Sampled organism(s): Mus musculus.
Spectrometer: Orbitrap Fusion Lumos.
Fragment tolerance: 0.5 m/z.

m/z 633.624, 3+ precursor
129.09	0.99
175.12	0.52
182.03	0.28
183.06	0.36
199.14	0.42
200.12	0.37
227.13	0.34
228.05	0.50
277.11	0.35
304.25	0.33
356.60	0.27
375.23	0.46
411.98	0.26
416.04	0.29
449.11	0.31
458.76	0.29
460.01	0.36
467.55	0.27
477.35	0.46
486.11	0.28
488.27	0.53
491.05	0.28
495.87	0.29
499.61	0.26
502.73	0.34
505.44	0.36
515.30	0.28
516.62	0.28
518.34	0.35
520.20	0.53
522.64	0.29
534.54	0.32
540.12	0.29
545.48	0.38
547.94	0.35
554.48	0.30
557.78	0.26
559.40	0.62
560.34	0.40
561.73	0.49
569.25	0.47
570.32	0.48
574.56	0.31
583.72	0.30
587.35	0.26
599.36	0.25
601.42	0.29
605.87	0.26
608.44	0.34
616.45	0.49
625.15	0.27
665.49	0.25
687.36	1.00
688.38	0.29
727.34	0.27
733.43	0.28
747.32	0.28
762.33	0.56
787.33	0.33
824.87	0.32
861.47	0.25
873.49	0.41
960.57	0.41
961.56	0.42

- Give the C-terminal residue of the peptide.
  It is arginine (R).

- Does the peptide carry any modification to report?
  Yes: oxidation on M2 and oxidation on M6.

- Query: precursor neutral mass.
  The expression (m/z − 1.00728) × 3 evaluates to 1897.850 Da.

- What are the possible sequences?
  DM(ox)KDQM(ox)SASSVQALAER
Match confidence: near certain, 99%

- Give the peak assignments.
  687.36 is y6, 559.40 is y5, 488.27 is y4, 175.12 is y1, 375.23 is y3, 873.49 is y8, 960.57 is y9, 304.25 is y2, 688.38 is y6 isotope, 516.62 is y10^2+

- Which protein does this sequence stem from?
  Syntaxin-6 (Stx6, Q9JKK1), residues 101 to 117.

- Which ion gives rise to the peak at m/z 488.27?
  It is y4 at m/z 488.27: the last 4 residues (LAER), charge 1+.

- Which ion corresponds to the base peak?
  The ion observed at m/z 687.36 is y6. It represents the last 6 residues (QALAER), charge 1+.